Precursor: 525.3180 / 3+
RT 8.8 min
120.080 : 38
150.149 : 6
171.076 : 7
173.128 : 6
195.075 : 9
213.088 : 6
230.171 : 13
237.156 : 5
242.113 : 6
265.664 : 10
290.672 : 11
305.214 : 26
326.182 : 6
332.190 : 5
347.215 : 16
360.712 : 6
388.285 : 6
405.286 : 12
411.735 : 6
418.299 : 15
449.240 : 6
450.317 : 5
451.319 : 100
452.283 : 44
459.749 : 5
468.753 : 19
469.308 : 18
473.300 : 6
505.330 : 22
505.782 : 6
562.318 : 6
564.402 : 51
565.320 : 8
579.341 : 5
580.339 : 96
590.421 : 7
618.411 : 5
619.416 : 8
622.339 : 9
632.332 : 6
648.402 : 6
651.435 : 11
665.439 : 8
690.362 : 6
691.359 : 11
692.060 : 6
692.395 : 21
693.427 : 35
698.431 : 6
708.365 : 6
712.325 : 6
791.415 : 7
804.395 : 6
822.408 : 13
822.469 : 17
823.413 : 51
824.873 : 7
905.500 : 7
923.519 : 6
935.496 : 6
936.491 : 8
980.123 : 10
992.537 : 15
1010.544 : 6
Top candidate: [TMTpro]-FQLETSLK[TMTpro]
Posterior probability: 99%
Chemical formula: C60[13C]14H122N12[15N]4O20; Bonds covered: 7 of 7; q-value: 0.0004; Taxon: Homo sapiens
Ion assignments:
120.080 : 38 imm. F
150.149 : 6 unassigned
171.076 : 7 unassigned
173.128 : 6 unassigned
195.075 : 9 unassigned
213.088 : 6 unassigned
230.171 : 13 unassigned
237.156 : 5 unassigned
242.113 : 6 unassigned
265.664 : 10 unassigned
290.672 : 11 unassigned
305.214 : 26 cleaved tag
326.182 : 6 unassigned
332.190 : 5 unassigned
347.215 : 16 unassigned
360.712 : 6 unassigned
388.285 : 6 unassigned
405.286 : 12 unassigned
411.735 : 6 unassigned
418.299 : 15 unassigned
449.240 : 6 unassigned
450.317 : 5 unassigned
451.319 : 100 y1
452.283 : 44 b1
459.749 : 5 unassigned
468.753 : 19 unassigned
469.308 : 18 unassigned
473.300 : 6 unassigned
505.330 : 22 unassigned
505.782 : 6 unassigned
562.318 : 6 unassigned
564.402 : 51 y2
565.320 : 8 unassigned
579.341 : 5 unassigned
580.339 : 96 b2
590.421 : 7 unassigned
618.411 : 5 unassigned
619.416 : 8 unassigned
622.339 : 9 unassigned
632.332 : 6 unassigned
648.402 : 6 unassigned
651.435 : 11 y3
665.439 : 8 a3
690.362 : 6 unassigned
691.359 : 11 unassigned
692.060 : 6 unassigned
692.395 : 21 unassigned
693.427 : 35 b3
698.431 : 6 unassigned
708.365 : 6 unassigned
712.325 : 6 unassigned
791.415 : 7 unassigned
804.395 : 6 unassigned
822.408 : 13 unassigned
822.469 : 17 b4
823.413 : 51 unassigned
824.873 : 7 unassigned
905.500 : 7 b5-H2O
923.519 : 6 b5
935.496 : 6 unassigned
936.491 : 8 unassigned
980.123 : 10 unassigned
992.537 : 15 b6-H2O
1010.544 : 6 b6

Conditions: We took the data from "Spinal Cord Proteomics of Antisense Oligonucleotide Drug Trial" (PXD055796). The origin of the sample is Homo sapiens. Sample conditions: run type: fraction series; material: spinal cord tissue; extract: high-pH reversed-phase peptide fraction; fraction: 23. Digestion of the proteins employed trypsin. Peptides were fragmented with HCD and the spectra were recorded on Orbitrap Astral.